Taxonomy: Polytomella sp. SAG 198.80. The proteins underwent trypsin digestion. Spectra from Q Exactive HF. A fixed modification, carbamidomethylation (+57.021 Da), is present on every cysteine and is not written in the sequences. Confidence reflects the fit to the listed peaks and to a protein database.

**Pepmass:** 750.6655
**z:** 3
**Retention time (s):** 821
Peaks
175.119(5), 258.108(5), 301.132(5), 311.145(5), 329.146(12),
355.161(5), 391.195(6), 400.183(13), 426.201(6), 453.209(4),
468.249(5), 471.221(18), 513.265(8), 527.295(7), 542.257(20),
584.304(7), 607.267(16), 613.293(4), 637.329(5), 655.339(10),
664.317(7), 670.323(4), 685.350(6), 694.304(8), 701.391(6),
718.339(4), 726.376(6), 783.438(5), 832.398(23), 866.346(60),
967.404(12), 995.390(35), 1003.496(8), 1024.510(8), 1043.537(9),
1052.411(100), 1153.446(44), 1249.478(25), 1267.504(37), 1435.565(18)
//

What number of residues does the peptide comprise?
24 residues in total.

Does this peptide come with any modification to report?
No, none to report.

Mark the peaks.
y1+ 175.119, y3+ 391.195, y5+ 607.267, y6+ 694.304, y8+ 866.346, y9+ 995.390, y10+ 1052.411, y11+ 1153.446, y12+ 1267.504, b4+ 329.146, b5+ 400.183, b6+ 471.221, b7+ 542.257, b8+ 655.339, b9+ 726.376, y12-H2O+ 1249.478, y14-H2O+ 1435.565, b6-H2O+ 453.209, b8-H2O+ 637.329, internal-AAD 258.108

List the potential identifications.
{"AAADAAAIAAGENTGEDGSSESER": 0.99}